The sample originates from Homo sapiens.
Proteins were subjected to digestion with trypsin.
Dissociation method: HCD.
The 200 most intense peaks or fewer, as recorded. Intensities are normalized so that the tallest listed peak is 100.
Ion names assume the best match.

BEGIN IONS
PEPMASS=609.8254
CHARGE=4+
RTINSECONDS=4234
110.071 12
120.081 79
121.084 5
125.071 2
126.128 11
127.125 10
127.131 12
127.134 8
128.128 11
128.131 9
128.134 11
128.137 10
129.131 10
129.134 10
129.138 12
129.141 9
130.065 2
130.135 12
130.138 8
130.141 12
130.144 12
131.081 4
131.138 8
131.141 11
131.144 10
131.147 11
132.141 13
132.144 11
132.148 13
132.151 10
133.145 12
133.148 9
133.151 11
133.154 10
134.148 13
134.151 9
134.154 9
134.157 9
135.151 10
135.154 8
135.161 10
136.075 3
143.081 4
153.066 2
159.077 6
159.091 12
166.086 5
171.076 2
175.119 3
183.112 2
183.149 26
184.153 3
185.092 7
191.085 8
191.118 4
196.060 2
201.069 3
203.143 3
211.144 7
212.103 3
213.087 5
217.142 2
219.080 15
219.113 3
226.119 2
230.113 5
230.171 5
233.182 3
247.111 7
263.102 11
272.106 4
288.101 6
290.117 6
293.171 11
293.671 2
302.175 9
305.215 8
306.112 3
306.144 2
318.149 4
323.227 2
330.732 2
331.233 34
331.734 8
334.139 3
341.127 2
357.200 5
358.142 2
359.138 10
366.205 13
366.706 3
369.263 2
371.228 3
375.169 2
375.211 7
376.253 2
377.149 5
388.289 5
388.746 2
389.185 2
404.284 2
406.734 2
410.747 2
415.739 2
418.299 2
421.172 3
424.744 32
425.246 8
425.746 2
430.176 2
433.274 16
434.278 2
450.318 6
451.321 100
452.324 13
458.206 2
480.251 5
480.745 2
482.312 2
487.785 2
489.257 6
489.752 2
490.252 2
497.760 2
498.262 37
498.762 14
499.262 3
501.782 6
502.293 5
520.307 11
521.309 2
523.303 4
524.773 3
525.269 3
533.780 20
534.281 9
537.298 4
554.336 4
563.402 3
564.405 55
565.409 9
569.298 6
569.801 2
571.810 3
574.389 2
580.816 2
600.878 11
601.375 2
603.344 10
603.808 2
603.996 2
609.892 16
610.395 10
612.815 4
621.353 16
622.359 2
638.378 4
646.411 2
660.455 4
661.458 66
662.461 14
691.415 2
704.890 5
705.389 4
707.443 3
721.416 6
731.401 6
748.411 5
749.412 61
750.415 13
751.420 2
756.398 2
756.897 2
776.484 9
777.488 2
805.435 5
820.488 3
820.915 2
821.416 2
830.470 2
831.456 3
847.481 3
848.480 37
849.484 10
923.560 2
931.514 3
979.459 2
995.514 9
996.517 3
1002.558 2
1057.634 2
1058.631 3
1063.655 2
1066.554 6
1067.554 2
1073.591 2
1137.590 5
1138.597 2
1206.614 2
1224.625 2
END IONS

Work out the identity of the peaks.
120.081 imm F, 121.084 imm F 13C, 126.128 tag reporter, 127.125 tag reporter, 127.131 tag reporter, 127.134 tag reporter, 128.128 tag reporter, 128.131 tag reporter, 128.134 tag reporter, 128.137 tag reporter, 129.131 tag reporter, 129.134 tag reporter, 129.138 tag reporter, 129.141 tag reporter, 130.135 tag reporter, 130.138 tag reporter, 130.141 tag reporter, 130.144 tag reporter, 131.081 int. AS-CO, 131.138 tag reporter, 131.141 tag reporter, 131.144 tag reporter, 131.147 tag reporter, 132.141 tag reporter, 132.144 tag reporter, 132.148 tag reporter, 132.151 tag reporter, 133.145 tag reporter, 133.148 tag reporter, 133.151 tag reporter, 133.154 tag reporter, 134.148 tag reporter, 134.151 tag reporter, 134.154 tag reporter, 134.157 tag reporter, 135.151 tag reporter, 135.154 tag reporter, 135.161 tag reporter, 143.081 int. AA, 159.077 int. AS, 183.149 int. PL-CO, 184.153 int. PL-CO 13C, 185.092 int. DP-CO, 191.085 int. M(ox)A-CO, 191.118 int. AF-CO, 211.144 int. PL, 212.103 int. TQ-H2O, 213.087 int. DP, 219.080 int. M(ox)A, 219.113 int. AF, 230.113 int. TQ, 247.111 int. VM(ox), 263.102 int. FD, 288.101 int. SMS-H2O, 290.117 int. M(ox)AA, 305.215 cleaved tag, 306.112 int. SMS, 306.144 int. SAF, 318.149 int. VM(ox)A, 331.233 y3++, 331.734 y3++ 13C, 334.139 int. AFD, 375.169 int. QVM(ox), 377.149 int. M(ox)AAS, 388.746 y4++, 389.185 int. VM(ox)AA, 421.172 int. SAFD, 433.274 b1+, 434.278 b1+ 13C, 451.321 y1+, 452.324 y1+ 13C, 502.293 b2-H2O+, 520.307 b2+, 521.309 b2+ 13C, 564.405 y2+, 565.409 y2+ 13C, 603.344 b3-H2O+, 621.353 b3+, 622.359 b3+ 13C, 661.458 y3+, 662.461 y3+ 13C, 721.416 a4+, 731.401 b4-H2O+, 749.412 b4+, 750.415 b4+ 13C, 751.420 b4+ 13C2, 776.484 y4+, 777.488 y4+ 13C, 820.488 a5+, 830.470 b5-H2O+, 831.456 b5-NH3+, 848.480 b5+, 849.484 b5+ 13C, 923.560 y5+, 931.514 b6-CH4SO+, 995.514 b6+, 996.517 b6+ 13C, 1002.558 b7-CH4SO+, 1066.554 b7+, 1067.554 b7+ 13C, 1073.591 b8-CH4SO+, 1137.590 b8+, 1138.597 b8+ 13C, 1206.614 b9-H2O+, 1224.625 b9+

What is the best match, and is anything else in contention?
(tmtpro)-QSTQVM(ox)AASMSAFDPLK(tmtpro) [near certain, 99%]